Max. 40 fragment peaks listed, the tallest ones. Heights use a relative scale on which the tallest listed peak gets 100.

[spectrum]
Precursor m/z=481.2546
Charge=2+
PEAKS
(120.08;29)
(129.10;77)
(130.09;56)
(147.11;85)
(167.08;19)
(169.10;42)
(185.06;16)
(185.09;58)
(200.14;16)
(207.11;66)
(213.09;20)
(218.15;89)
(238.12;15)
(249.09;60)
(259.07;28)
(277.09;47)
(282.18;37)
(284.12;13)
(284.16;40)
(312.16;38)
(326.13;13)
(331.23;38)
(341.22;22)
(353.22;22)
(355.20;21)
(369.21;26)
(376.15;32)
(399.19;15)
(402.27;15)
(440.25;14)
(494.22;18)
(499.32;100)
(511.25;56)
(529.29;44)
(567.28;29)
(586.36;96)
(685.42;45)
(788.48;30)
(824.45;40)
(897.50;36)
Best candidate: M(ox)EVSPAIAK
How sure: near certain
Mass error: -0.4 ppm
Cleavages seen: 7 of 8
Measured neutral mass: 960.495 Da
Residues the ladder does not order: M1-E2
What each peak is: y1-H2O+ at 129.10, y1-NH3+ at 130.09, y1+ at 147.11, internal SP-H2O at 167.08, internal PA at 169.10, internal SP at 185.09, y2-H2O+ at 200.14, b2-CH4SO+ at 213.09, y2+ at 218.15, a2+ at 249.09, b2-H2O+ at 259.07, b2+ at 277.09, internal PAI at 282.18, internal VSP at 284.16, b3-CH4SO+ at 312.16, y3+ at 331.23, internal PAIA at 353.22, internal VSPA at 355.20, internal SPAI at 369.21, b3+ at 376.15, b4-CH4SO+ at 399.19, y4+ at 402.27, y5+ at 499.32, b6-CH4SO+ at 567.28, y6+ at 586.36, y7+ at 685.42

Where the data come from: Species listed for the study: Spodoptera frugiperda and Trichoplusia ni. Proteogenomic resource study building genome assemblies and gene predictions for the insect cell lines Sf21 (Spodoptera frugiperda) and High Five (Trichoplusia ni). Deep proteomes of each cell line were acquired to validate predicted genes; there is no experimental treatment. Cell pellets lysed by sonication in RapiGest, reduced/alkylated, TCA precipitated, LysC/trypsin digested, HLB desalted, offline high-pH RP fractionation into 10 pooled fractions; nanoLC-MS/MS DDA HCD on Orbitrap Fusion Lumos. Experimental condition: strain: Sf21; material: cells; extract: tryptic peptides, high pH reversed-phase prefractionated; method: MaxQuant Andromeda peak list, HCD FTMS. Digested with trypsin. Note that fragments of known charge are reported as if singly charged.